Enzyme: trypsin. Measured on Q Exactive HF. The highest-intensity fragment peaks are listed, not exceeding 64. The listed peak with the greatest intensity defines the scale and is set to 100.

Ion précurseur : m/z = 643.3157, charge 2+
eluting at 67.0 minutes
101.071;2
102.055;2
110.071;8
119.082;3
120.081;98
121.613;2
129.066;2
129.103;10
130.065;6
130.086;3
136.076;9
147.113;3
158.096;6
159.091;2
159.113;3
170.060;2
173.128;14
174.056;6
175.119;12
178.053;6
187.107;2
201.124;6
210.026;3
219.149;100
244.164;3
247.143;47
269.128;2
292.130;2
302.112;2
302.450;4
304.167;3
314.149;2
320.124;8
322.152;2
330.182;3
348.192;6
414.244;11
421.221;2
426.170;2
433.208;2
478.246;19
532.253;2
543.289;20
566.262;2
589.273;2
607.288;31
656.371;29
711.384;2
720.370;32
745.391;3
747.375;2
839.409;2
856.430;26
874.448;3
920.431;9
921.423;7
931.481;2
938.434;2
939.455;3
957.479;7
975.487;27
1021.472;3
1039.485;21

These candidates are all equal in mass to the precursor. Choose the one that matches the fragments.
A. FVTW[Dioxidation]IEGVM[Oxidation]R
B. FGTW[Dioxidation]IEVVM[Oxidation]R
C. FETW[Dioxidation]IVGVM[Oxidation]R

Option: A; peptide: FVTW[Dioxidation]IEGVM[Oxidation]R. Matching the b and y ions to the spectrum gives 11 for A, 3 for B and 4 for C.

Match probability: 90%
Assigned peaks:
imm. E: 102.055
imm. F: 120.081
y1-NH3: 158.096
imm. W: 159.091
internal VT-CO: 173.128
y1: 175.119
internal VT: 201.124
a2: 219.149
b2: 247.143
internal TW[Dioxidation]-CO: 292.130
internal TW[Dioxidation]-H2O: 302.112
internal TW[Dioxidation]: 320.124
y2: 322.152
b3-H2O: 330.182
b3: 348.192
y4-CH4SO: 414.244
y3: 421.221
internal TW[Dioxidation]I: 433.208
y4: 478.246
y5-CH4SO: 543.289
b4: 566.262
y5-H2O: 589.273
y5: 607.288
y6-CH4SO: 656.371
y6: 720.370
y7-H2O: 920.431
y7-NH3: 921.423
y7: 938.434
y8-CH4SO: 975.487
y8-H2O: 1021.472
y8: 1039.485